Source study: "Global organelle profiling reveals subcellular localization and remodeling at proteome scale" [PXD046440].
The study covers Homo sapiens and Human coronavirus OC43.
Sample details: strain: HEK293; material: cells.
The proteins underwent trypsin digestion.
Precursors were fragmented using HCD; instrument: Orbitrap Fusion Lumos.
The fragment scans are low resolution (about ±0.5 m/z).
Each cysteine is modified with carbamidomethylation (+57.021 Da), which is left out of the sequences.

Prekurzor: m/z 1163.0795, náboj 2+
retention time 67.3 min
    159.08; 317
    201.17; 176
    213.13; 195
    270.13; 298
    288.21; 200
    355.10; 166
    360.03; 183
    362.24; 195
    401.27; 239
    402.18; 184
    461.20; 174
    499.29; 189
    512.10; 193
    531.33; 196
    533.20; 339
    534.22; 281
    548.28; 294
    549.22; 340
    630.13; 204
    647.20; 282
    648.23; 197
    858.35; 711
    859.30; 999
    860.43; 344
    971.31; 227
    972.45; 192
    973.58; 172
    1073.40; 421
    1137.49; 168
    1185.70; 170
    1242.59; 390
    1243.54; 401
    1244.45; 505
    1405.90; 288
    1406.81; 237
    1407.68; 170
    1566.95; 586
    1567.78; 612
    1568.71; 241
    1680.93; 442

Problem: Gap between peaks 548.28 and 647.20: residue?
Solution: The gap amounts to 98.92; the matching residue is valine (V) at residue mass 99.07.

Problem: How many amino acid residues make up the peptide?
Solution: 20 residues.

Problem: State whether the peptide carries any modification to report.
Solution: None to report.

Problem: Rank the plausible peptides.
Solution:
  WTMEVICYGLTLPLDGETVK (very high, 99%)

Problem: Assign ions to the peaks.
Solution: b2-H2O = 270.13; b2 = 288.21; y5 = 533.20; b4 = 548.28; y6-H2O or b5-NH3 = 630.13; b5 = 647.20; y6 = 648.23; y8 = 858.35; y9 = 971.31; y11 = 1185.70; y12 = 1242.59

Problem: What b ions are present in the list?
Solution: b2, b4 and b5.

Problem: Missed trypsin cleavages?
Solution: No site was missed.

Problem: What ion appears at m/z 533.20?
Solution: m/z 533.20 is assigned as y5, that is, the last 5 residues (GETVK), charge 1+.

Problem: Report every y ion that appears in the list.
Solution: y5, y6, y8, y9, y11 and y12.